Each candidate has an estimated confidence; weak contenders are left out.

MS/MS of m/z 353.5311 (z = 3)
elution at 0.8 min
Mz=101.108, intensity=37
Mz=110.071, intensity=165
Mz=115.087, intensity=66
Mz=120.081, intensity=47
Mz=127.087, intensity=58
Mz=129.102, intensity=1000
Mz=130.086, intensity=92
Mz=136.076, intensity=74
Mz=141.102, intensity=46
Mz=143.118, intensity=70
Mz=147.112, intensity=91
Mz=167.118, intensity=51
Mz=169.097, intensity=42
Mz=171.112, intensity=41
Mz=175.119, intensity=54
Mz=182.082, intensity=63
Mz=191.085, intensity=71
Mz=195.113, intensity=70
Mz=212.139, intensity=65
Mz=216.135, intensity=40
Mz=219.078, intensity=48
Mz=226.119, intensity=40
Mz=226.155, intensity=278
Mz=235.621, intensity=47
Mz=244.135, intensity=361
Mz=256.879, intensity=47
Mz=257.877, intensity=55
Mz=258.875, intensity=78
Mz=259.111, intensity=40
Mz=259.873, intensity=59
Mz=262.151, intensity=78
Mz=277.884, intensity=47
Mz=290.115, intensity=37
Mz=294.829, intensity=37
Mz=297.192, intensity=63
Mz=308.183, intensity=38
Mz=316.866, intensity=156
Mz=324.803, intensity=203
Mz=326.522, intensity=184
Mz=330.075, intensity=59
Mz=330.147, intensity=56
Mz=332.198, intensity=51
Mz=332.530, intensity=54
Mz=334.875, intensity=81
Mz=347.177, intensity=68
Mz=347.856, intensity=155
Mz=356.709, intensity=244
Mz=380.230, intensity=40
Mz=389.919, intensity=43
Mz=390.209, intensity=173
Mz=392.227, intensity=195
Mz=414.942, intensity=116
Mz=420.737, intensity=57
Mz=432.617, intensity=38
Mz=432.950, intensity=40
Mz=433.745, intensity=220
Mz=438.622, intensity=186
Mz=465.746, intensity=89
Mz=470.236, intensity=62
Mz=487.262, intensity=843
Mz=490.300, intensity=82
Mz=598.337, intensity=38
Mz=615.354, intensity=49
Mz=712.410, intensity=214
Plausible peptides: {"KM(ox)APKPQSR": "99%"}
Modifications: oxidation on M2 | Theoretical neutral mass: 1057.5702 Da | Precursor mass error: +1.2 ppm | Intensity explained: 45% | Bonds covered: 8 of 8 | Protein: PWWP domain-containing protein 2A (PWWP2A, Q96N64) | Species: Homo sapiens | Neutral mass: 1057.571 Da | Residues whose order the peaks leave open: none
Explained peaks:
m/z 487.26: y4
m/z 244.14: y4^2
m/z 356.71: y6^2
m/z 433.75: y8-CH4SO^2
m/z 712.41: y6
m/z 392.23: y7^2
m/z 390.21: y3
m/z 347.86: p-NH3^3
m/z 465.75: y8^2
m/z 262.15: y2
m/z 347.18: b3
m/z 212.14: b2-CH4SO
m/z 297.19: internal APK
m/z 470.24: y4-NH3
m/z 330.15: b3-NH3
m/z 175.12: y1
m/z 332.53: p-CH4SO^3 iso1
m/z 332.20: p-CH4SO^3
m/z 615.35: y5
m/z 235.62: y4-NH3^2
m/z 380.23: b4-CH4SO
m/z 259.11: b2-NH3
m/z 598.34: y5-NH3
m/z 308.18: y5^2
m/z 101.11: a1

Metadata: The sample material stems from Homo sapiens. Note that fragmentation was by HCD.